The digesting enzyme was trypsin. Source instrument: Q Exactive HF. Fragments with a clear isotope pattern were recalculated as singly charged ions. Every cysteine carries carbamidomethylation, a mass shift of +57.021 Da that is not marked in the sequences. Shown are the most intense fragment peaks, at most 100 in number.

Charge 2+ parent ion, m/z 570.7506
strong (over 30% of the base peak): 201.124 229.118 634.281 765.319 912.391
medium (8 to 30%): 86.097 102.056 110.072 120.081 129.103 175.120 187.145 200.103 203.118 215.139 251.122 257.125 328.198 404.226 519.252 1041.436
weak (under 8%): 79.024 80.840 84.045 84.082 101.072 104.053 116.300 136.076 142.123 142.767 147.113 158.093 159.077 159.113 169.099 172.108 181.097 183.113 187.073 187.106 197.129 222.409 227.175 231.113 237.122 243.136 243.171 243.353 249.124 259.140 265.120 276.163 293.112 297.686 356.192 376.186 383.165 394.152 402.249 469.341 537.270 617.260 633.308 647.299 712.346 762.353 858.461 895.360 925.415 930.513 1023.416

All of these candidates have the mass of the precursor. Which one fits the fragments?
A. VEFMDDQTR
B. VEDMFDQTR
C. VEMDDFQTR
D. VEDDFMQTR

A
Matched b and y ions stand at 11 for A, 7 for B, 6 for C and 6 for D.

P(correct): 0.99
Ion assignments:
immonium E-H2O 84.045
immonium Q 101.072
immonium E 102.056
immonium M 104.053
immonium F 120.081
y1-NH3 158.093
y1 175.120
a2 201.124
b2 229.118
y4-H2O 2+ 251.122
y2-NH3 259.140
y2 276.163
b3 376.186
y6 2+ 383.165
y3 404.226
y4 519.252
y5-NH3 617.260
y5 634.281
y6 765.319
y7-NH3 895.360
y7 912.391
y8-H2O 1023.416
y8 1041.436